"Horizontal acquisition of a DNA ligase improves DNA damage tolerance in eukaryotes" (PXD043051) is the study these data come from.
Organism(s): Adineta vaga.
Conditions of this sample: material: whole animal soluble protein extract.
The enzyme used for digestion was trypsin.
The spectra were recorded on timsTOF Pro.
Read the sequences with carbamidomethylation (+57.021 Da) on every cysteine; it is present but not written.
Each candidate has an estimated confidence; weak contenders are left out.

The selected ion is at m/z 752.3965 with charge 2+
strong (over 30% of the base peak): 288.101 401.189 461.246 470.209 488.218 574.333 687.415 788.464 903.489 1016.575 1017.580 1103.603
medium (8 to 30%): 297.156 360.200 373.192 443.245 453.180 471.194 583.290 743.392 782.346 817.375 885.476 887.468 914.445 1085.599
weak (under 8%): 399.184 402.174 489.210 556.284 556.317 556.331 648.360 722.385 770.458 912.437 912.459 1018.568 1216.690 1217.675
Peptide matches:
1) (ac)-MNLSLDTILTNAR 99%
PTMs: acetylation on the N-terminus
Molecular formula: C63H110N18O22S
Theoretical neutral mass: 1502.7763 Da
Mass error: +1.4 ppm
Explained intensity: 88%
Backbone bonds with an ion: 9 of 12
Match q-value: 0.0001
Precursor neutral mass: 1502.778 Da
What each peak is: 360.200 is y_3+, 461.246 is y_4+, 574.333 is y_5+, 687.415 is y_6+, 788.464 is y_7+, 903.489 is y_8+, 1016.575 is y_9+, 1103.603 is y_10+, 1216.690 is y_11+, 288.101 is b_2+, 401.189 is b_3+, 488.218 is b_4+, 817.375 is b_7+, 556.317 is y_5-H2O+, 770.458 is y_7-H2O+, 885.476 is y_8-H2O+, 1085.599 is y_10-H2O+, 470.209 is b_4-H2O+, 471.194 is b_4-NH3+, 583.290 is b_5-H2O+, 912.459 is b_8-H2O+, 373.192 is a_3+, 743.392 is precursor-H2O++, 1017.580 is y_9+ M+1